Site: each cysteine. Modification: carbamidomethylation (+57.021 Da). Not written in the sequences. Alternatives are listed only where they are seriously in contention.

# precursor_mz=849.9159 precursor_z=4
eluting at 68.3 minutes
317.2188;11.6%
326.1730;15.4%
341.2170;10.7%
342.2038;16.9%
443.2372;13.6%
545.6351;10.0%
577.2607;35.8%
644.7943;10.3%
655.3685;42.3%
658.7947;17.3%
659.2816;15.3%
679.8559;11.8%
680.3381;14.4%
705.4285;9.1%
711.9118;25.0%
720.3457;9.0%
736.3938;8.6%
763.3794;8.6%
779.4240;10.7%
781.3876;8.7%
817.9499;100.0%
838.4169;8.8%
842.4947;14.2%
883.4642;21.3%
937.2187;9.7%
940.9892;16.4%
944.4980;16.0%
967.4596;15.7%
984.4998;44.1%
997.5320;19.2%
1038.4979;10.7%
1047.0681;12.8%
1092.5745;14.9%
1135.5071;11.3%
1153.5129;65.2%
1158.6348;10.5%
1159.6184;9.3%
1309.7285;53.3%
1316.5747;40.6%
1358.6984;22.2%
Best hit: EALHQTTGEADYISDMPDLPEQLHAAFVVAK
How sure: firm, 99%
Mods: none
Elemental formula: C150H230N38O50S
Mass error: +0.0 ppm
Explained intensity: 73%
Bond coverage: 16 of 30
Source protein: Indole-3-acetaldehyde oxidase (PSYICH_LOCUS9388, A0A9P0D117)
Organism: Psylliodes chrysocephalus
Observed mass: 3395.634 Da
Labelled peaks:
y3 317.2188
int. PDL 326.1730
y15^3 545.6351
b11^2 577.2607
y12^2 655.3685
b12^2 658.7947
b6 680.3381
y7 705.4285
y13^2 711.9118
b7-H2O 763.3794
b7 781.3876
y15^2 817.9499
b8 838.4169
y8 842.4947
y16^2 883.4642
y17^2 940.9892
b9 967.4596
y18^2 984.4998
b10 1038.4979
b11-H2O 1135.5071
b11 1153.5129
y12 1309.7285
b12 1316.5747

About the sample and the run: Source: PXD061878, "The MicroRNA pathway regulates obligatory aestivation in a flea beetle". The sample is from Psylliodes chrysocephalus. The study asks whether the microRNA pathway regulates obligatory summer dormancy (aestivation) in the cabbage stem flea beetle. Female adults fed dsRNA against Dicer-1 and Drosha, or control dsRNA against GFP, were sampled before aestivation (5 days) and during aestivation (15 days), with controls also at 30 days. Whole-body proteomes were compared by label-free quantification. Sample details: material: whole body, adult females (pool of 4). Enzymatic digestion was performed using trypsin. The instrument was Q Exactive, and the fragmentation method was HCD.